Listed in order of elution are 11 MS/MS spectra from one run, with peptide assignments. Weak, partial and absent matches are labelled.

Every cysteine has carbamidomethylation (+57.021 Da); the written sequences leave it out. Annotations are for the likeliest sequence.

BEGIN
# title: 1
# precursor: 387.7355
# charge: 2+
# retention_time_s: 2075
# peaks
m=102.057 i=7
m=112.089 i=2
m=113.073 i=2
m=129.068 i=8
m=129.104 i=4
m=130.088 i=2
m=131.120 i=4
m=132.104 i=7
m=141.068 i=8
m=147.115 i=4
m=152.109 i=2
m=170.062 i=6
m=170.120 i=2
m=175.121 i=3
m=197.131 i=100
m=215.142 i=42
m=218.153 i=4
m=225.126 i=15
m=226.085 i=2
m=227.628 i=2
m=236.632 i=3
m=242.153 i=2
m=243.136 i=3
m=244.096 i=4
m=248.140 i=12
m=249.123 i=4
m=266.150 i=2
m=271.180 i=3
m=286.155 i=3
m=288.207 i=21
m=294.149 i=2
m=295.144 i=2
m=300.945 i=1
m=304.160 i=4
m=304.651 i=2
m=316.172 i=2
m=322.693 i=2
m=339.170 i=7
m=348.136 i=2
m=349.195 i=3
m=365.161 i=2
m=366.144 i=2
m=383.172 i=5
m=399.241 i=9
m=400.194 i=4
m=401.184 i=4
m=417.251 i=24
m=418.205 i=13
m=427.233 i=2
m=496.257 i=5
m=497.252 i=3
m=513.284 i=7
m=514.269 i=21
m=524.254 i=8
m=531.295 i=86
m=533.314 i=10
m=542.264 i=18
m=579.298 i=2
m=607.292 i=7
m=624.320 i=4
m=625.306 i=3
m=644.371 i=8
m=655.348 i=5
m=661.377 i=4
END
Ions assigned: y1 +K at 147.12 | y2 +A at 218.15 | y3 +M at 349.20 | y5 +AL at 533.31 | y6 +Q at 661.38 | b2 +IQ at 242.15 | y1-H2O at 129.10 | y1-NH3 at 130.09 | b2-NH3 at 225.13
Candidate peptides:
  IQALMAK | probable, 90%
Precursor mass error: +12.3 ppm
Bonds covered: 5 of 6
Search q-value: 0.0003

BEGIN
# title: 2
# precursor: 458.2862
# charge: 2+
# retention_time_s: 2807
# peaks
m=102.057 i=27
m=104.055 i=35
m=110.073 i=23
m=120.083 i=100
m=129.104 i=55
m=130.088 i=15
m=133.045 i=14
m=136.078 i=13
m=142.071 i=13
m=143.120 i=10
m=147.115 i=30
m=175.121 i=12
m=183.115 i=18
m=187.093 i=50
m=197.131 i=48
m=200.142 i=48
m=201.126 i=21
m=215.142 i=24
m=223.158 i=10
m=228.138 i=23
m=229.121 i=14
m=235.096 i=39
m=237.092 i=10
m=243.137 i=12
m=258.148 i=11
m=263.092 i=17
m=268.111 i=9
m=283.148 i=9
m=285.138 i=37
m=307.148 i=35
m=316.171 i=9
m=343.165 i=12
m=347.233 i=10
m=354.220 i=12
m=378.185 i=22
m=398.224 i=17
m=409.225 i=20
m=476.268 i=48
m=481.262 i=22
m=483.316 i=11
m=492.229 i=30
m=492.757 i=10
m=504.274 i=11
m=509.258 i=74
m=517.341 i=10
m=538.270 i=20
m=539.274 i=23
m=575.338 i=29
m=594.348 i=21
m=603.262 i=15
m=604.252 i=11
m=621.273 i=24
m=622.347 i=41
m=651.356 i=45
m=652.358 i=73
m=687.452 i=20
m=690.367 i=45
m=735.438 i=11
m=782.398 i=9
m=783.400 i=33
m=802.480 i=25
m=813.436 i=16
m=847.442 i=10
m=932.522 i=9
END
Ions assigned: y1 +K at 147.12 | y3 +SL at 347.23 | y5 +AV at 517.34 | y7 +GL at 687.45 | y8 +D at 802.48 | b2 +ID at 229.12 | y1-H2O at 129.10 | y1-NH3 at 130.09 | y4-NH3^2 at 215.14 | a2 at 201.13 | a3 at 258.15
Candidate peptides:
  IDGLAVSLK | probable, 90%
Precursor mass error: +15.5 ppm
Bonds covered: 5 of 8
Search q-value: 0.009
Probably mixed in: MMLEFSR, charge 2, m/z 457.22; its peaks: y1 at 175.12 | b2 at 263.09 | y3 at 409.23 | y4 at 538.27 | y5 at 651.36 | y6 at 782.40

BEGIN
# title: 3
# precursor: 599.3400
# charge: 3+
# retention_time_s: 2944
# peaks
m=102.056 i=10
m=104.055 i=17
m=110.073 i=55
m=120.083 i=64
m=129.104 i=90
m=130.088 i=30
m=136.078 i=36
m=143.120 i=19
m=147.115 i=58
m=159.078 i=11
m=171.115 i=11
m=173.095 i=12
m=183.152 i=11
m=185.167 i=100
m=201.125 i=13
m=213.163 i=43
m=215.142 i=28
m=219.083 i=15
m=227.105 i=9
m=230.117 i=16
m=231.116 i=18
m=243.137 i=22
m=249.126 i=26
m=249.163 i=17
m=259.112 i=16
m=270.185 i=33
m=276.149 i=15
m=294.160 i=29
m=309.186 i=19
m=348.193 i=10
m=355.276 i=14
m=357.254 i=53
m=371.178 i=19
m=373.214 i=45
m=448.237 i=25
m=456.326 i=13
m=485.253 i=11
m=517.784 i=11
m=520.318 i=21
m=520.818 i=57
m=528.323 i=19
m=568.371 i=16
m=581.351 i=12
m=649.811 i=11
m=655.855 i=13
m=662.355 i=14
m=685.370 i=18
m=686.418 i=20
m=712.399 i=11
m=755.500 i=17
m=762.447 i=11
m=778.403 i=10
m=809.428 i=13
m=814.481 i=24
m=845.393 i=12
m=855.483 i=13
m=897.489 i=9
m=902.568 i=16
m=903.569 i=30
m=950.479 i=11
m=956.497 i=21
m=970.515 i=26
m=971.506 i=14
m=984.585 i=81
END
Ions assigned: y1 +K at 147.12 | y3 +PE at 373.21 | y6 +YLI at 762.45 | b8 at 897.49 | b9^2 +H at 517.78 | b11^2 +YL at 655.86 | b12^2 +I at 712.40 | y1-H2O at 129.10 | y1-NH3 at 130.09 | imm. E at 102.06 | imm. H at 110.07 | imm. Y at 136.08
Candidate peptides:
  KLELGCPVHYLIPEK | probable, 90%
Precursor mass error: +15.5 ppm
Bonds covered: 5 of 14
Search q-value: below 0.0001

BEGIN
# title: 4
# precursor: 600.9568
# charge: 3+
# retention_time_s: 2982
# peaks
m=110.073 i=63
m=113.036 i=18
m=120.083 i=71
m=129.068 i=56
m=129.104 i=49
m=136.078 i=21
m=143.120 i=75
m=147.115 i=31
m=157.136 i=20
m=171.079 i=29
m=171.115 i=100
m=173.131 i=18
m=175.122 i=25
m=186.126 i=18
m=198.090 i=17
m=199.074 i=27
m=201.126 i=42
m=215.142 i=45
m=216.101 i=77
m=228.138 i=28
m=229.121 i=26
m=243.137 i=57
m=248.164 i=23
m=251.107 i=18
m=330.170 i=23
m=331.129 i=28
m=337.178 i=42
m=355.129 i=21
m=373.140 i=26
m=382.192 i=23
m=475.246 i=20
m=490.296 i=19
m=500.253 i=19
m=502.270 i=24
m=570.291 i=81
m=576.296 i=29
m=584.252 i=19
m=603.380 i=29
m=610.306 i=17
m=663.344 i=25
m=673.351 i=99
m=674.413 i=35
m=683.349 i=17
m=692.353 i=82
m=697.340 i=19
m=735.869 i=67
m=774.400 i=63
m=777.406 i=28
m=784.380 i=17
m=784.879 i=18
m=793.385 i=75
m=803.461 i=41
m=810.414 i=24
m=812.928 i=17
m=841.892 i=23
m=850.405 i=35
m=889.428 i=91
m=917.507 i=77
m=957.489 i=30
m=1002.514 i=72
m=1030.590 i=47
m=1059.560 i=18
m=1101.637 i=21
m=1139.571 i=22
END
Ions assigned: y1 +R at 175.12 | y3 +NW at 475.25 | y4 +T at 576.30 | y5 +P at 673.35 | y5^2 at 337.18 | y6 +T at 774.40 | y7 +D at 889.43 | y8 +L at 1002.51 | y9 +H at 1139.57 | y9^2 at 570.29 | y11^2 +PF at 692.35 | y12^2 +S at 735.87 | y13^2 +D at 793.39 | y14^2 +N at 850.41 | b2 +TN at 216.10 | b3 +D at 331.13 | y11-H2O^2 at 683.35 | y13-H2O^2 at 784.38 | y14-NH3^2 at 841.89 | b2-H2O at 198.09 | b2-NH3 at 199.07 | internal LD-CO at 201.13 | internal LD at 229.12 | internal LDT at 330.17 | internal PFH at 382.19 | internal PFHLD at 610.31 | imm. H at 110.07 | imm. F at 120.08 | y13-H2O^2 13C at 784.88
Candidate peptides:
  TNDSPFHLDTPTNWR | confident, 99%
Precursor mass error: +14.3 ppm
Bonds covered: 12 of 14
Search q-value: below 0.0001
Probably mixed in: VALNEALEITK, charge 2, m/z 600.85; its peaks: y1 at 147.12 | b2 at 171.12 | y2 at 248.16 | y4 at 490.30 | y5 at 603.38 | y6 at 674.41 | y7 at 803.46 | y8 at 917.51 | y9 at 1030.59 | y10 at 1101.64

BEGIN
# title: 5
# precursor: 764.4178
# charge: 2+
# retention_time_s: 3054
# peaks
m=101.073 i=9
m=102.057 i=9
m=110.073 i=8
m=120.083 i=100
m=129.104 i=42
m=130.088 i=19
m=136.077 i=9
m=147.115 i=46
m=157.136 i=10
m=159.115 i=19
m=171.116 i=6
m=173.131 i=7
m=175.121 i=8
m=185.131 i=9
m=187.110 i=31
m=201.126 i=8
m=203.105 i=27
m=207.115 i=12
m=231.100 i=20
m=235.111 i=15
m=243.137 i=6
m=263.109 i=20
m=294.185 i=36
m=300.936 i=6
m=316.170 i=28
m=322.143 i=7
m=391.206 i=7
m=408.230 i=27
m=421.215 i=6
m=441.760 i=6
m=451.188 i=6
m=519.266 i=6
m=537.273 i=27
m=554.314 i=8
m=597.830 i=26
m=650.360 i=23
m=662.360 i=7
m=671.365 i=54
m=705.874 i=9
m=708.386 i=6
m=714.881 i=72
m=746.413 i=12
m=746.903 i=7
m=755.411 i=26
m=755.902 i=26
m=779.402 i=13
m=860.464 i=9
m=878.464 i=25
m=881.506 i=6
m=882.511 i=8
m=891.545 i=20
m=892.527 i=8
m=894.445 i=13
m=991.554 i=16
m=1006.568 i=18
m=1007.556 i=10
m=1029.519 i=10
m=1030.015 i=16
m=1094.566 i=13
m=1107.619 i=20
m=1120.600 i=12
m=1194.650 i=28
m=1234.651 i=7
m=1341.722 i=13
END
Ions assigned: y1 +K at 147.12 | y2 +F at 294.19 | y3 +N at 408.23 | y4 +E at 537.27 | y5 +I at 650.36 | y7 +KL at 891.55 | y8 +D at 1006.57 | y9 +T at 1107.62 | y9^2 at 554.31 | y10 +S at 1194.65 | y10^2 at 597.83 | y11 +F at 1341.72 | y11^2 at 671.37 | y12^2 +S at 714.88 | b2 +VS at 187.11 | b4 +FS at 421.22 | b9 at 991.55 | b10 +E at 1120.60 | b11 +N at 1234.65 | y1-H2O at 129.10 | y1-NH3 at 130.09 | y3-NH3 at 391.21 | y4-H2O at 519.27 | y6-NH3 at 746.41 | y11-H2O^2 at 662.36 | y12-H2O^2 at 705.87 | b3-H2O at 316.17 | b8-H2O at 860.46 | a2 at 159.12 | prec-H2O^2 at 755.41 | prec-NH3^2 at 755.90 | internal SF-CO at 207.12 | internal SF at 235.11 | internal IE at 243.14 | internal SFS at 322.14 | internal FSTD at 451.19 | imm. E at 102.06 | imm. F at 120.08
Candidate peptides:
  VSFSTDKLIENFK | confident, 99%
Precursor mass error: +15.0 ppm
Bonds covered: 11 of 12
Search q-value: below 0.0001

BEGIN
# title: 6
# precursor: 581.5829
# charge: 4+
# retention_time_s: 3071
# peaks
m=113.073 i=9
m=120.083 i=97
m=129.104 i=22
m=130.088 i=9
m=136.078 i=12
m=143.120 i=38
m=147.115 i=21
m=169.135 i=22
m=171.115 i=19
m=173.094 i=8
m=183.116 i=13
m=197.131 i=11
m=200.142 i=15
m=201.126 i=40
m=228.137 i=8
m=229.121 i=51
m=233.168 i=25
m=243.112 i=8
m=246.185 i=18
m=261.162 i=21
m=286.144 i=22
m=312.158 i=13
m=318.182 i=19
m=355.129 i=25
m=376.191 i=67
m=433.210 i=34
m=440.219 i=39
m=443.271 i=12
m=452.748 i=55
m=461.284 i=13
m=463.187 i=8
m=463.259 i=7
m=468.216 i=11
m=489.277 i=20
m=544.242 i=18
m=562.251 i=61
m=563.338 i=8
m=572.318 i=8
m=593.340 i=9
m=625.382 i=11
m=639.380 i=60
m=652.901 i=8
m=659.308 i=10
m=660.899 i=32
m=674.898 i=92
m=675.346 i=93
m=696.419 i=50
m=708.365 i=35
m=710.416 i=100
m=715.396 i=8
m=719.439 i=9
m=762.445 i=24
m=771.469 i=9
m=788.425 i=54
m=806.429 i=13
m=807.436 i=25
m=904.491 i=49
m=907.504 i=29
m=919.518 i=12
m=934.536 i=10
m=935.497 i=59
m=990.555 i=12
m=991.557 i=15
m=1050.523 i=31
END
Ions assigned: y1 +K at 147.12 | y2 +V at 246.19 | y5 +FEA at 593.34 | y6 +D at 708.37 | y7 +V at 807.44 | y8 +P at 904.49 | y8^2 at 452.75 | b12^2 at 639.38 | b13^2 +A at 674.90 | b14^2 +A at 710.42 | y1-H2O at 129.10 | y1-NH3 at 130.09 | internal PVD at 312.16 | internal DFEA at 463.19 | internal PVDFEA at 659.31 | imm. F at 120.08
Candidate peptides:
  DRTPITVRPGALAAPVDFEAVK | probable, 90%
Precursor mass error: +14.1 ppm
Bonds covered: 8 of 21
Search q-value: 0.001
Probably mixed in: GIDISLVSATGK, charge 2, m/z 580.84; its peaks: b2 at 171.12 | b3 at 286.14 | y5 at 463.26 | y8 at 762.45 | y10 at 990.56

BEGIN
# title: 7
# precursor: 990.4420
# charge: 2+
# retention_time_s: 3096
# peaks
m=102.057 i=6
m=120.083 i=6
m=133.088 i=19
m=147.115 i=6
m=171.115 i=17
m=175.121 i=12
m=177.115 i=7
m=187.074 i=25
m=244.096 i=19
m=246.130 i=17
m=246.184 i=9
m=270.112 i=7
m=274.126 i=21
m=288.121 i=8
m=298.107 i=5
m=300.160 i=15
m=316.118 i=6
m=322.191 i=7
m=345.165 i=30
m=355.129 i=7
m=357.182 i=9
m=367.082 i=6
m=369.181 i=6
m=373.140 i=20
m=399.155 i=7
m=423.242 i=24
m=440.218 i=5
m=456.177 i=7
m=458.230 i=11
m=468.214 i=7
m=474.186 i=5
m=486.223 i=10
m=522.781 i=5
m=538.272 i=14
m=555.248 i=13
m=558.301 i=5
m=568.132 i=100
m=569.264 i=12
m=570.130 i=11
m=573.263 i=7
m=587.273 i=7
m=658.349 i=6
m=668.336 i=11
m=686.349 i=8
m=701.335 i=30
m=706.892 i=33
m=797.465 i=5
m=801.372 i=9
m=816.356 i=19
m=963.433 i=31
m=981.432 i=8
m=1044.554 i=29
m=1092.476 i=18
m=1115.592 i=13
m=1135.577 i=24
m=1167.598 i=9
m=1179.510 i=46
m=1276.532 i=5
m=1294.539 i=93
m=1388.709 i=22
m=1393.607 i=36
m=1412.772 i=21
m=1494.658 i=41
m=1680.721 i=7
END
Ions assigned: y1 +R at 175.12 | y2 +F at 322.19 | y3 +T at 423.24 | y4 +D at 538.27 | y5 +Y at 701.34 | y6 +D at 816.36 | y7 +F at 963.43 | y8 +E at 1092.48 | y9 +S at 1179.51 | y10 +D at 1294.54 | y11 +V at 1393.61 | y12 +T at 1494.66 | y14 +GE at 1680.72 | b2 +IG at 171.12 | b3 +E at 300.16 | b4 +G at 357.18 | b5 +E at 486.22 | b6 +T at 587.27 | b7 +V at 686.35 | b8 +D at 801.37 | y10-H2O at 1276.53 | b5-H2O at 468.21 | b6-H2O at 569.26 | b7-H2O at 668.34 | a5 at 458.23 | a7 at 658.35 | prec-H2O^2 at 981.43 | internal GE at 187.07 | internal GEG at 244.10 | internal GET-H2O at 270.11 | internal GET at 288.12 | internal EGE-H2O at 298.11 | internal EGE at 316.12 | internal GEGE at 373.14 | imm. E at 102.06 | imm. F at 120.08
Candidate peptides:
  IGEGETVDSEFDYDTFR | confident, 99%
Precursor mass error: +13.2 ppm
Bonds covered: 15 of 16
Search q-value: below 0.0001

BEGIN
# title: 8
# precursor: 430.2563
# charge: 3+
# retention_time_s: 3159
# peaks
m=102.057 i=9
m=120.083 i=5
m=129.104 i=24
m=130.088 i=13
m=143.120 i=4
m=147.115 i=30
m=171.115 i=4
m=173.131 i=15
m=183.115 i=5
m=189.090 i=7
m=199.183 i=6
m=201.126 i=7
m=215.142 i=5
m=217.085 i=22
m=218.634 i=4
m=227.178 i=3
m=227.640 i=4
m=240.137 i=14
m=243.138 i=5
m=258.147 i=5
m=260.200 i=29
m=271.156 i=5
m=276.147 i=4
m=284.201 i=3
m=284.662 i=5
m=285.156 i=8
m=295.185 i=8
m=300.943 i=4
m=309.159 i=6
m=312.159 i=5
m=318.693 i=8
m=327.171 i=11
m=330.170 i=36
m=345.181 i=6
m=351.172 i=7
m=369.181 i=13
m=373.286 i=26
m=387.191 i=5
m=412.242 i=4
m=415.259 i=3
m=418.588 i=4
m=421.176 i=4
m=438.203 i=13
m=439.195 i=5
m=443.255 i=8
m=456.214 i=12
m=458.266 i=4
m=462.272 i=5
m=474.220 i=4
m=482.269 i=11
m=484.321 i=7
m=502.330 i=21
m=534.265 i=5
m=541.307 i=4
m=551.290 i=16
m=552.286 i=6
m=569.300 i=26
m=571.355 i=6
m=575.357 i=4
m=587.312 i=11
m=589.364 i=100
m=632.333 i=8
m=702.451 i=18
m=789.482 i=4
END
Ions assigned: y1 +K at 147.12 | y2 +L at 260.20 | y3 +L at 373.29 | y4 +E at 502.33 | y5 +S at 589.36 | y5^2 at 295.19 | y6 +L at 702.45 | y7 +S at 789.48 | b2 +EK at 258.15 | b3 +E at 387.19 | b5 +LS at 587.31 | y1-H2O at 129.10 | y1-NH3 at 130.09 | y4-H2O at 484.32 | y5-H2O at 571.36 | b2-H2O at 240.14 | b3-H2O at 369.18 | b4-H2O at 482.27 | b5-H2O at 569.30 | b5-H2O^2 at 285.16 | a1 at 102.06 | internal LS-CO at 173.13 | internal LS-H2O at 183.12 | internal SE-CO at 189.09 | internal LL-CO at 199.18 | internal LS at 201.13 | internal EL-CO at 215.14 | internal SE at 217.09 | internal LL at 227.18 | internal EL at 243.14 | internal ELS-H2O at 312.16 | internal ELS at 330.17 | internal ELSL at 443.26 | internal KELS at 458.27
Candidate peptides:
  EKELSLSELLK | confident, 99%
Precursor mass error: +14.3 ppm
Bonds covered: 9 of 10
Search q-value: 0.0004

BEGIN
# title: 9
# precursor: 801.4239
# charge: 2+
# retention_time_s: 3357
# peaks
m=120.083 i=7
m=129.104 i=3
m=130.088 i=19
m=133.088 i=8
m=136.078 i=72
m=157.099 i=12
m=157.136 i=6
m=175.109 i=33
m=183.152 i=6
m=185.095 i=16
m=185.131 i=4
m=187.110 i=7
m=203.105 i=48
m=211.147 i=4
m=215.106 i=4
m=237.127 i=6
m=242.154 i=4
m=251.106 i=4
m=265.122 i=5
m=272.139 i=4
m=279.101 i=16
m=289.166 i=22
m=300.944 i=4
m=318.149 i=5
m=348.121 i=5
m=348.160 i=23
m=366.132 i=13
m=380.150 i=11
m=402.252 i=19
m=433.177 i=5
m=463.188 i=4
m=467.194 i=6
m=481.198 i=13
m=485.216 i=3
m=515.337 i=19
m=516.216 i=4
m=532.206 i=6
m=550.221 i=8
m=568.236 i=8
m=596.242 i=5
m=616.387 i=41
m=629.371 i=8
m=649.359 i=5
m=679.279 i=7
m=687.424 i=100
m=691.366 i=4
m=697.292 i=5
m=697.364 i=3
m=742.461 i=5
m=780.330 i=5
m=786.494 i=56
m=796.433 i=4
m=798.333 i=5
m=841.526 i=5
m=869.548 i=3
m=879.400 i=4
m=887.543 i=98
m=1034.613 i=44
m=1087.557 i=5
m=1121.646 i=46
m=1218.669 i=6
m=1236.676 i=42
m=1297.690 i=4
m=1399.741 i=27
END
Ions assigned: y2 +NR at 289.17 | y3 +I at 402.25 | y4 +L at 515.34 | y5 +T at 616.39 | y6 +A at 687.42 | y7 +V at 786.49 | y8 +T at 887.54 | y9 +F at 1034.61 | y10 +S at 1121.65 | y11 +D at 1236.68 | y12 +Y at 1399.74 | b2 +TT at 203.11 | b4 +YD at 481.20 | b5 +S at 568.24 | y2-NH3 at 272.14 | y11-H2O at 1218.67 | y12-H2O^2 at 691.37 | b2-H2O at 185.10 | b3-H2O at 348.16 | b4-H2O at 463.19 | b5-H2O at 550.22 | b6-H2O at 697.29 | a2 at 175.11 | internal TY-CO at 237.13 | internal YD-CO at 251.11 | internal TY at 265.12 | internal YD at 279.10 | internal YDS-H2O at 348.12 | internal YDS at 366.13 | internal TYD at 380.15 | imm. F at 120.08 | imm. Y at 136.08
Candidate peptides:
  TTYDSFTVATLINR | confident, 99%
Precursor mass error: +14.7 ppm
Bonds covered: 11 of 13
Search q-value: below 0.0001

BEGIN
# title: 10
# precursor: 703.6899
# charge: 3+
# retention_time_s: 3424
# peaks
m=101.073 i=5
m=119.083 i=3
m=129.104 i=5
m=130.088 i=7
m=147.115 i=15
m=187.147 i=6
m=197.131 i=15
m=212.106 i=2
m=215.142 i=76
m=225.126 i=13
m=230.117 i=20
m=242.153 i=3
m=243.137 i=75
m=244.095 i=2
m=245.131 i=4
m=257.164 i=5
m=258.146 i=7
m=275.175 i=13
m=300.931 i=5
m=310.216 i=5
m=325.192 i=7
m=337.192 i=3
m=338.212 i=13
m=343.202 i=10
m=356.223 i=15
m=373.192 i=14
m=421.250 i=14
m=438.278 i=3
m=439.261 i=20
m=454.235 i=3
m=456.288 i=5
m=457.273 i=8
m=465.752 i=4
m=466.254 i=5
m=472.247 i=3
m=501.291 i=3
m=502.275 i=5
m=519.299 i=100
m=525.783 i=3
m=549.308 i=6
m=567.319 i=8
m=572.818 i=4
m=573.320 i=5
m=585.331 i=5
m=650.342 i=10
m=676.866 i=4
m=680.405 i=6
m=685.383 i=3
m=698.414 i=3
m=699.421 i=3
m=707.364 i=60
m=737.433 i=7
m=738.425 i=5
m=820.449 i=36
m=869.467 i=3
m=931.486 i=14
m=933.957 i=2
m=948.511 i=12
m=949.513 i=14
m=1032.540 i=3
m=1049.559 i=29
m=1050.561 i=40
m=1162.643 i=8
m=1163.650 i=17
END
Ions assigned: y1 +K at 147.12 | y17^2 at 933.96 | b2 +EI at 243.14 | y1-H2O at 129.10 | y1-NH3 at 130.09 | b2-H2O at 225.13 | a2 at 215.14
Candidate peptides:
  EIVMETIKDLADSSEEATK | possible, 60%

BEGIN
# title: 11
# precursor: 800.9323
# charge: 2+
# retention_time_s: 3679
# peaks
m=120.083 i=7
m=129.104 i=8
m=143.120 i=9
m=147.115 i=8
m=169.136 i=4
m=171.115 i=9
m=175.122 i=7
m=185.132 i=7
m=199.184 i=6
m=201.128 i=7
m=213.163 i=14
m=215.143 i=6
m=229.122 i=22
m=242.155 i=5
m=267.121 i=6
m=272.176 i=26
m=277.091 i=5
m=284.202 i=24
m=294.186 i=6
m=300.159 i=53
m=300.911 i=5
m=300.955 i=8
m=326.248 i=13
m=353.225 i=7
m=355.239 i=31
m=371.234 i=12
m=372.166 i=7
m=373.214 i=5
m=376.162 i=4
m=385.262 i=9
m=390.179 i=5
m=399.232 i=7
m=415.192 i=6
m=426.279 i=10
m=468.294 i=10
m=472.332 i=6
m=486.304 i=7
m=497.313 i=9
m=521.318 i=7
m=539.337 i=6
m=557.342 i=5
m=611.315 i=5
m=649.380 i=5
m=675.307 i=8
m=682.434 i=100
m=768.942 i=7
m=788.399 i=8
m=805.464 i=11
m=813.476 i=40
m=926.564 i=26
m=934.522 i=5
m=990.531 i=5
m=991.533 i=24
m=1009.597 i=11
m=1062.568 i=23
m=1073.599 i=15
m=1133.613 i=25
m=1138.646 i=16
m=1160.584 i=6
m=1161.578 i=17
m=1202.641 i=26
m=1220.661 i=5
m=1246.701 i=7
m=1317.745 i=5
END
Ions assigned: y1 +R at 175.12 | y2 +P at 272.18 | y3 +L at 385.26 | y6 +PSL at 682.43 | y7 +M at 813.48 | y8 +L at 926.56 | y9 +M(+15.99) at 1073.60 | y10 +E at 1202.64 | b2 +ID at 229.12 | b3 +A at 300.16 | b4 +V at 399.23 | b6 +EM(+15.99) at 675.31 | b7 +L at 788.40 | y9-CH4SO at 1009.60 | y10-CH4SO at 1138.65 | b6-CH4SO at 611.32 | a2 at 201.13 | a4 at 371.23 | prec-CH4SO^2 at 768.94 | internal AV-CO at 143.12 | internal AV at 171.12 | internal EM(+15.99) at 277.09 | internal VEM(+15.99) at 376.16
Candidate peptides:
  IDAVEM(+15.99)LMPSLLPR | probable, 90%
Precursor mass error: +8.5 ppm
Bonds covered: 10 of 13
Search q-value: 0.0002

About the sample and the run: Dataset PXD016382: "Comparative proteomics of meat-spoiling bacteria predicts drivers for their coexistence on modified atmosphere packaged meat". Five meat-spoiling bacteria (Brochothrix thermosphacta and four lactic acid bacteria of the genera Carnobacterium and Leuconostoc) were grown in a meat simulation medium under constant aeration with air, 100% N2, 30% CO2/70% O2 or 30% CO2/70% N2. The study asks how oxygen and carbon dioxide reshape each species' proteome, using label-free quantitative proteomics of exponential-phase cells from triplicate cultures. Conditions of this sample: material: bacterial cells; medium: meat simulation medium; time: exponential growth phase. For digestion, trypsin was used. Fragmentation by HCD; spectra measured on Q Exactive HF-X.